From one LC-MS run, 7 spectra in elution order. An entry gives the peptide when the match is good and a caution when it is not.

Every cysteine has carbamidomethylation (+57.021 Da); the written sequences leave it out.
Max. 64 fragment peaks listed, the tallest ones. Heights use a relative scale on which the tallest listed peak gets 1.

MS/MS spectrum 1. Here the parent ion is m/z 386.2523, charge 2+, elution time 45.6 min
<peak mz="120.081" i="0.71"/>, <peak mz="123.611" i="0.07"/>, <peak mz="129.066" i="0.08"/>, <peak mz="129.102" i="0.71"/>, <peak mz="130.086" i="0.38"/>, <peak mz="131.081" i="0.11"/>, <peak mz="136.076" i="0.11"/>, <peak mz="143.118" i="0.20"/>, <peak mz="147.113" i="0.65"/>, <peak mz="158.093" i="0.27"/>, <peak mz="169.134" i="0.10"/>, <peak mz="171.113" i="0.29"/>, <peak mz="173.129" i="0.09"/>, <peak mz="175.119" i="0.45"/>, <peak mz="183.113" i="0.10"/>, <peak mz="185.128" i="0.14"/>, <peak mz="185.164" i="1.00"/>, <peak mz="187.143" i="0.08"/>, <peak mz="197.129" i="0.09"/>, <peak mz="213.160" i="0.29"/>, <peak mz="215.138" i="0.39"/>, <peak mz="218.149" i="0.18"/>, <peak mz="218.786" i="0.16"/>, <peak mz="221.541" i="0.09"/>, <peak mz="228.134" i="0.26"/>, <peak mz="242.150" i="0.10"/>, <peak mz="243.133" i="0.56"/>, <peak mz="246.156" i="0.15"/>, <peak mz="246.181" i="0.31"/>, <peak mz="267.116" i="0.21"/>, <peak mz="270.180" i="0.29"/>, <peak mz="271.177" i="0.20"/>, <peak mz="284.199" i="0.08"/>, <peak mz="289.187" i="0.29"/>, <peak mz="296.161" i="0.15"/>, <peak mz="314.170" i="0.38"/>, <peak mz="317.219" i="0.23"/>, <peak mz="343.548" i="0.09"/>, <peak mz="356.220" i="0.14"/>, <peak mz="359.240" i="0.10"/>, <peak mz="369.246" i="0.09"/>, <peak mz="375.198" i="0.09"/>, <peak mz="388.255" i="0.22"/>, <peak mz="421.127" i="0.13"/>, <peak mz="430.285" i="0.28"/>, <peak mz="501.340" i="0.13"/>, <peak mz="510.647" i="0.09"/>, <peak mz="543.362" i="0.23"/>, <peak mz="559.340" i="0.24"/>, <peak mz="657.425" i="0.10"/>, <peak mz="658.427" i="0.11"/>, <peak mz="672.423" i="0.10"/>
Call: VIEIAVK, moderate
What each peak is:
| m/z | ion |
|---|---|
| 147.113 | y1 +K |
| 246.181 | y2 +V |
| 317.219 | y3 +A |
| 559.340 | y5 +EI |
| 672.423 | y6 +I |
| 213.160 | b2 +VI |
| 129.102 | y1-H2O |
| 130.086 | y1-NH3 |
| 185.164 | a2 |
| 284.199 | internal IAV |
| 296.161 | internal EIA-H2O |
| 314.170 | internal EIA |
| 356.220 | internal IEI |

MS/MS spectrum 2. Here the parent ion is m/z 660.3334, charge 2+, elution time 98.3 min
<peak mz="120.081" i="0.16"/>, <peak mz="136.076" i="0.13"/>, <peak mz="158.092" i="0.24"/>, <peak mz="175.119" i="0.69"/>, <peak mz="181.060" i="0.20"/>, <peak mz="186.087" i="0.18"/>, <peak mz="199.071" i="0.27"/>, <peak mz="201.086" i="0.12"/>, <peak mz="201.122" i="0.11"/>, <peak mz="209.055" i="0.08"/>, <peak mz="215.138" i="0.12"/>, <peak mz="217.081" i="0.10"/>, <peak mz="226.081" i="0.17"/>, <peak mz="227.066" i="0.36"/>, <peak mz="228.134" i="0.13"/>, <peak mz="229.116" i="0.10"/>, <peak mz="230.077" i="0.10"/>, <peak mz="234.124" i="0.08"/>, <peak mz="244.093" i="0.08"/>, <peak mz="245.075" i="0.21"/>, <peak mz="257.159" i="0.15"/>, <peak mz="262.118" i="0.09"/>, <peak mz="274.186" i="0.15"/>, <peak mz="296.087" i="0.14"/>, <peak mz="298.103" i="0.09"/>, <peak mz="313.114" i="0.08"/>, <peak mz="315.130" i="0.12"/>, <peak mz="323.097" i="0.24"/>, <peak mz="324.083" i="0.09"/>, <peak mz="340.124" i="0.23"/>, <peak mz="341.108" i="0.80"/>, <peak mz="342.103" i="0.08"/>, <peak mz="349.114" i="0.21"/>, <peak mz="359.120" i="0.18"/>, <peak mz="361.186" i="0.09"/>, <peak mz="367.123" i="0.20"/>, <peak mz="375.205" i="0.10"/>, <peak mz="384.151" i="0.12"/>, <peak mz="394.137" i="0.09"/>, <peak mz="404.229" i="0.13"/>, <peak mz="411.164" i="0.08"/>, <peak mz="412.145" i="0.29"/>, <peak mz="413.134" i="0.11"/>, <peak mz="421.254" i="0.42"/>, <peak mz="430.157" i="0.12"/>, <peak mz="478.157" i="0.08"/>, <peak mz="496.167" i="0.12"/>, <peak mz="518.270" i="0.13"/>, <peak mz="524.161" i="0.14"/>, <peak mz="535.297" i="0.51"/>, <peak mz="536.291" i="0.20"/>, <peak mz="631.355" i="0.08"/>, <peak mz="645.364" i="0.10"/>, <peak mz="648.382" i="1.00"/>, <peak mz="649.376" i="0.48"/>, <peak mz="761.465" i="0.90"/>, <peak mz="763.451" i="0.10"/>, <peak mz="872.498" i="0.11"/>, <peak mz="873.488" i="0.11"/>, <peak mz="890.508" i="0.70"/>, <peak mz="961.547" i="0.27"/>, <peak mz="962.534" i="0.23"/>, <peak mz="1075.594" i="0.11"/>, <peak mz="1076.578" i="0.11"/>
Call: unassigned

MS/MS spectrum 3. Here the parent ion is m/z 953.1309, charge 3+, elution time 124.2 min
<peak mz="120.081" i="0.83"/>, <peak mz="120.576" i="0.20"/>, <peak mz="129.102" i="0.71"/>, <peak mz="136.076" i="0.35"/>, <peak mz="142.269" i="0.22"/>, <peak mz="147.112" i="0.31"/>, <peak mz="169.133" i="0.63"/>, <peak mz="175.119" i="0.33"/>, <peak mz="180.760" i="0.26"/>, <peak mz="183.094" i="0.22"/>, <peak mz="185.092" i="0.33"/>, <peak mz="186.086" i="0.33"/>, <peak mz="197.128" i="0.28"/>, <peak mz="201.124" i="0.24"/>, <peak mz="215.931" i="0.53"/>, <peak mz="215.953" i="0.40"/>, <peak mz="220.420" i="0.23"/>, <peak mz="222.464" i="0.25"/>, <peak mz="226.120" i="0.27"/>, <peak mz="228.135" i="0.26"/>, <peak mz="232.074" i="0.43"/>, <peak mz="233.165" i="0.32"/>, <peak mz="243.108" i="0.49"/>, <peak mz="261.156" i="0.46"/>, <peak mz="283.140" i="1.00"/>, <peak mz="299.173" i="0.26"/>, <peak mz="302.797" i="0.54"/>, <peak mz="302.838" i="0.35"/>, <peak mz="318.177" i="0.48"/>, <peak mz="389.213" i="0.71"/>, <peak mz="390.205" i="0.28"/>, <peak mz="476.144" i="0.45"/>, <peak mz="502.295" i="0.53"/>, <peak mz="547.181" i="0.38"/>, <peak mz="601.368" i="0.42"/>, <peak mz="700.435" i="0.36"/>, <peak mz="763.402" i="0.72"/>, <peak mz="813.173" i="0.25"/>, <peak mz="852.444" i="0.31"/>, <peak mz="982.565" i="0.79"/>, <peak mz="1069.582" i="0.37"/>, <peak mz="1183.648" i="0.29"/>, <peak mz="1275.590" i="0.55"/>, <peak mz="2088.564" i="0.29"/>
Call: no reliable match

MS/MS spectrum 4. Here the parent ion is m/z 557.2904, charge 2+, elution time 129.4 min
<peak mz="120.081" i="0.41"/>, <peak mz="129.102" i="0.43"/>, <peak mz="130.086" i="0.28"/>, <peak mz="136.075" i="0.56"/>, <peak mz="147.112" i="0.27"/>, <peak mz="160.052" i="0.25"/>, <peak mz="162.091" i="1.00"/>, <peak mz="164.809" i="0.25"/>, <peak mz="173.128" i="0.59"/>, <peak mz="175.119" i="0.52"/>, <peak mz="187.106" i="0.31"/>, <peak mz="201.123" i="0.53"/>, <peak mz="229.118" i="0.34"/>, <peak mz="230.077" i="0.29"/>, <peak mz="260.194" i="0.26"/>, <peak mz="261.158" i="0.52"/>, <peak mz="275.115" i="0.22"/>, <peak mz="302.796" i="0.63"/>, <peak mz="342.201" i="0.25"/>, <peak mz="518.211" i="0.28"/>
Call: no reliable match

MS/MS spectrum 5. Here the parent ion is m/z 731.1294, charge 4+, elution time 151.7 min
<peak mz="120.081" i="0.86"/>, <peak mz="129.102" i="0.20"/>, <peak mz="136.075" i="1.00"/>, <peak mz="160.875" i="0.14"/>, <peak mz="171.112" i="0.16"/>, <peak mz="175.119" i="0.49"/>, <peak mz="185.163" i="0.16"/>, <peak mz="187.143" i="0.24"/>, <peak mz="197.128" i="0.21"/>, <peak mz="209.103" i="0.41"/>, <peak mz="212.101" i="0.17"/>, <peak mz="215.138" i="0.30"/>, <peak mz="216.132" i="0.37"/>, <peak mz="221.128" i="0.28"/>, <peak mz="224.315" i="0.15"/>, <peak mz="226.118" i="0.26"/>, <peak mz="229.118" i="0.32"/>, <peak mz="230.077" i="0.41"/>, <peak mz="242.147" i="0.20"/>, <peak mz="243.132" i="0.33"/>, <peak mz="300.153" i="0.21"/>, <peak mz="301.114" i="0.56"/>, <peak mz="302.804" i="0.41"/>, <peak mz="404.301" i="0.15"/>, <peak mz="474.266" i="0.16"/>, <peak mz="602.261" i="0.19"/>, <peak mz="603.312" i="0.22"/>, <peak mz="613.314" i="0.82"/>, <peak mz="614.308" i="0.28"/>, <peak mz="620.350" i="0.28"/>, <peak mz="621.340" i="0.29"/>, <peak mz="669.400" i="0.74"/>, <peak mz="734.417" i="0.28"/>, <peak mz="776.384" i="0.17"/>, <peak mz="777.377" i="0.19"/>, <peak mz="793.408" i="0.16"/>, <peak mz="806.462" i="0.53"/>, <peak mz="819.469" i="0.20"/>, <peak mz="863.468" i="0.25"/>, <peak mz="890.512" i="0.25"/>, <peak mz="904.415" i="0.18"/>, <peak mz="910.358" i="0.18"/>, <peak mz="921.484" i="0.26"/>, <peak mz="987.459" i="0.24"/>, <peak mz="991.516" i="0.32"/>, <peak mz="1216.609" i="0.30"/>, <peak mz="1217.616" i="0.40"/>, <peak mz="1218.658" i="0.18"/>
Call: RLPMDYQTINDAIVELQDHPNLVAR, strong
Monoisotopic mass: 2920.4865 Da; Error: +0.7 ppm; Cleavages seen: 6 of 24
What each peak is:
| m/z | ion |
|---|---|
| 175.119 | y1 +R |
| 669.400 | y6 |
| 806.462 | y7 +H |
| 921.484 | y8 +D |
| 613.314 | b5 |
| 776.384 | b6 +Y |
| 987.459 | b8-H2O |
| 300.153 | internal DAI |
| 301.114 | internal NDA |
| 136.075 | imm. Y |
Looks chimeric with: HALLNAIIQPQQFIEIGER (3+), giving b2 209.103, y4 474.266, y5 603.312, b6 620.350, y8 991.516

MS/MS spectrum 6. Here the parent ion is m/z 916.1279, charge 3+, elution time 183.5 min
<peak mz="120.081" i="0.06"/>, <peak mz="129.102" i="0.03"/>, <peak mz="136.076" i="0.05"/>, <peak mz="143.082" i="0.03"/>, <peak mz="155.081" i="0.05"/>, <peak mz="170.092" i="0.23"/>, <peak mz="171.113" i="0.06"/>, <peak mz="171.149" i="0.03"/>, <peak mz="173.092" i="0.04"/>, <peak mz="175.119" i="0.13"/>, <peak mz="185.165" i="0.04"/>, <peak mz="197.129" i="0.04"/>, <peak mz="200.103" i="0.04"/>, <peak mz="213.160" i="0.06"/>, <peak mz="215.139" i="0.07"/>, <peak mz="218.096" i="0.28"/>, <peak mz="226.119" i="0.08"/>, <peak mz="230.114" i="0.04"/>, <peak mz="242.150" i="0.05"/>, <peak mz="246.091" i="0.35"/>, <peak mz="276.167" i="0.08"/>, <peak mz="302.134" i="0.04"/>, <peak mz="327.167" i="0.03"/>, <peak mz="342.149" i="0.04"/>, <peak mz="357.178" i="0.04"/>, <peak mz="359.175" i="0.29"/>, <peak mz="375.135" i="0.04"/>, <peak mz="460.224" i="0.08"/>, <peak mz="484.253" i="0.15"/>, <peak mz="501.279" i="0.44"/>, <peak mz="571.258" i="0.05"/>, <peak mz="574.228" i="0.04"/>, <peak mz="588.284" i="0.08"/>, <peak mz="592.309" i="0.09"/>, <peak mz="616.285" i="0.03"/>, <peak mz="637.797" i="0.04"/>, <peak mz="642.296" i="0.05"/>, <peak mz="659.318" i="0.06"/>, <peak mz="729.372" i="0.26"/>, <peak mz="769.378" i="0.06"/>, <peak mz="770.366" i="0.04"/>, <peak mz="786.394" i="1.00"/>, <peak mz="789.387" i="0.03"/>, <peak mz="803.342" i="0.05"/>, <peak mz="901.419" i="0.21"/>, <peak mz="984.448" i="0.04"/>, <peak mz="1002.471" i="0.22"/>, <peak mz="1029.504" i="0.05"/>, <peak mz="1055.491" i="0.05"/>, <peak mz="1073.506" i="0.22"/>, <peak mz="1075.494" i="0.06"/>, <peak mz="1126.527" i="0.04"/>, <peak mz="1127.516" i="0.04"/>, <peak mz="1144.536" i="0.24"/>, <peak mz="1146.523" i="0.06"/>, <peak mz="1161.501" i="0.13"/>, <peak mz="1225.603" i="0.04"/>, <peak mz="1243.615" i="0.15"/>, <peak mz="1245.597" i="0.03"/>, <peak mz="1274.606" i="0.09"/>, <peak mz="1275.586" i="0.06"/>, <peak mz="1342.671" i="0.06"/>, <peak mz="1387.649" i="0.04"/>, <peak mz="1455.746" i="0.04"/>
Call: unknown

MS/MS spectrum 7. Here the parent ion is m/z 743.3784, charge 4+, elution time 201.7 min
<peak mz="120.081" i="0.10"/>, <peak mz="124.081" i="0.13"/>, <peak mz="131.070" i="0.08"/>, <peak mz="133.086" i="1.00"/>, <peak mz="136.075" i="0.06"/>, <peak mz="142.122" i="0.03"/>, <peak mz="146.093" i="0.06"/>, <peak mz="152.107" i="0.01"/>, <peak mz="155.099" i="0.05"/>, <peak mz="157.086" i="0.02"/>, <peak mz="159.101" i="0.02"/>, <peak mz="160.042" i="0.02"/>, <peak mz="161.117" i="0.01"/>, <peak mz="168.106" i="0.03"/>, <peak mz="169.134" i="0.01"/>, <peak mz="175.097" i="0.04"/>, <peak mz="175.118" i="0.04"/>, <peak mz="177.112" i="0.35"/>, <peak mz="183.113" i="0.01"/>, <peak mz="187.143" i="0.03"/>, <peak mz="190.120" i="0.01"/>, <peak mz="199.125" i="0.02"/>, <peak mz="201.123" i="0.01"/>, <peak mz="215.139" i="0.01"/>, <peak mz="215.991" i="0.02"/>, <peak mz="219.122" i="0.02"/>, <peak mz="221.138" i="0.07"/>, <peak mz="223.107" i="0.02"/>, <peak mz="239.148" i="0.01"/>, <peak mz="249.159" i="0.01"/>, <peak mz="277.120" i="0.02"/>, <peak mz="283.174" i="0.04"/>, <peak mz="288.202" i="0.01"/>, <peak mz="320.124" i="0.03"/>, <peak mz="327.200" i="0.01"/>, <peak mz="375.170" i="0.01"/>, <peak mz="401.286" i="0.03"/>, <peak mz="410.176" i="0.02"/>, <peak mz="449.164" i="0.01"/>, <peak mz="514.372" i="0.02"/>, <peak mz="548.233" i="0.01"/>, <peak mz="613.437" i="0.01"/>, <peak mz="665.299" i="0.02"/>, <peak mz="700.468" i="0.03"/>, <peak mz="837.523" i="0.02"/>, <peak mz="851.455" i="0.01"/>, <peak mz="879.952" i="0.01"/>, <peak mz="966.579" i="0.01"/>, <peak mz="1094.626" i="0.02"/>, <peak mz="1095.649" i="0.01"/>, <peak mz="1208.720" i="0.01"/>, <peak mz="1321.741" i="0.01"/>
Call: LTNGFEVSSYIGGEGHNLQEHSVILIR at M+1, strong
Monoisotopic mass: 2968.5043 Da; Cleavages seen: 13 of 26
What each peak is:
| m/z | ion |
|---|---|
| 175.118 | y1 +R |
| 288.202 | y2 +I |
| 401.286 | y3 +L |
| 514.372 | y4 +I |
| 613.437 | y5 +V |
| 700.468 | y6 +S |
| 837.523 | y7 +H |
| 966.579 | y8 +E |
| 1094.626 | y9 +Q |
| 1321.741 | y11 +NL |
| 851.455 | y15²⁺ |
| 879.952 | y16²⁺ +G |
| 215.139 | b2 +LT |
| 187.143 | a2 |
| 120.081 | imm. F |
| 136.075 | imm. Y |

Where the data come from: Organisms in this study: Candida albicans and Proteus mirabilis HI4320. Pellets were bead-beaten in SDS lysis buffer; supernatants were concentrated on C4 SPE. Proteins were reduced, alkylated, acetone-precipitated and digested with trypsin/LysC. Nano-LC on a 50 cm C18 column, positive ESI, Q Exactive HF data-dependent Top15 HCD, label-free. The sample: strain: HI4320; medium: KBM cell culture medium; treatment: none (unconditioned medium); time: 5 h. enzyme=trypsin. Mass spectrometer: Q Exactive HF.